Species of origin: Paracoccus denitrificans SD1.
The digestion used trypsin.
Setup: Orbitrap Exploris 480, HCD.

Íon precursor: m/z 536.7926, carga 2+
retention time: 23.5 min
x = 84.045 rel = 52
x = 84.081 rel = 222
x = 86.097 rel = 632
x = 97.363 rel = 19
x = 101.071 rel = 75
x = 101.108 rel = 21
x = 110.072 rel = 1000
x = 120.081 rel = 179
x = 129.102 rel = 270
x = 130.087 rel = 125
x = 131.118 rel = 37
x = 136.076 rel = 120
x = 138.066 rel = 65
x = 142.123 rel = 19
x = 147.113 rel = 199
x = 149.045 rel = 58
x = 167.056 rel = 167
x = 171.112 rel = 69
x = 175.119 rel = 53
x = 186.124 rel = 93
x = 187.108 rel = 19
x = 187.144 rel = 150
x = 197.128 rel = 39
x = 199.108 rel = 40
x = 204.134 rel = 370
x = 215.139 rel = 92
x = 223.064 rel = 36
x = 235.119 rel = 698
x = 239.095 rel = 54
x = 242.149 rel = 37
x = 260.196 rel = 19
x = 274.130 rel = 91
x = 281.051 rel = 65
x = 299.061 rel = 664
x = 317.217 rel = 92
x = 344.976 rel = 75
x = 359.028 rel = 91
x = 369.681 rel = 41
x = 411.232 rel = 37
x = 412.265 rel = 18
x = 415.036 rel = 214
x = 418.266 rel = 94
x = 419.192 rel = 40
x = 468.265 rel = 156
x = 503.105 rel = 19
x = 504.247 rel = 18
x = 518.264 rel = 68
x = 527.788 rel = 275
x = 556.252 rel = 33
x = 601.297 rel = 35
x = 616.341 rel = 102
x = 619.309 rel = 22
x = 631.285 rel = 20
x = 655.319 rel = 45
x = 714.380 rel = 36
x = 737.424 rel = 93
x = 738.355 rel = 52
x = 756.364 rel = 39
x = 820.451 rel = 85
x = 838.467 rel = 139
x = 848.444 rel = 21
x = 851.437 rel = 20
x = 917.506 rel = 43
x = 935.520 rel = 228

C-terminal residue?
Lysine (K)

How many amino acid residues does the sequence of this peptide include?
10 residues long.

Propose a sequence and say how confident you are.
HPTGYVTLGK, probability 99%

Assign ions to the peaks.
imm H (110.072); b2 (235.119); imm L/I (86.097); y2 (204.134); prec-H2O^2+ (527.788); y1-H2O (129.102); y9 (935.520); imm K-NH3 (84.081); y1 (147.113); y9^2+ (468.265); internal-TL-CO (187.144); y8 (838.467); y1-NH3 (130.087); imm Y (136.076); y4 (418.266); y2-H2O (186.124); y7 (737.424); y3 (317.217); internal-TL (215.139); y8-H2O (820.451); internal-LG (171.112); internal-PTGYV (518.264); b7-H2O (738.355); b6 (655.319); y9-H2O (917.506); b7-H2O^2+ (369.681); internal-PTGY (419.192); internal-PT (199.108); internal-TL-H2O (197.128); b7 (756.364); b5 (556.252); internal-PTGYVT (619.309); imm K (101.108); b8-H2O (851.437); y2-NH3 (187.108)

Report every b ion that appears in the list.
b2, b5, b6 and b7.

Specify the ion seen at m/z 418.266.
Ion: y4. m/z: 418.266. Corresponds to the last 4 residues (TLGK), charge 1+.

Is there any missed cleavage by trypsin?
None present.

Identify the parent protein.
Magnesium transporter MgtE (Pden_1386, A1B1U3), residues 217 to 226.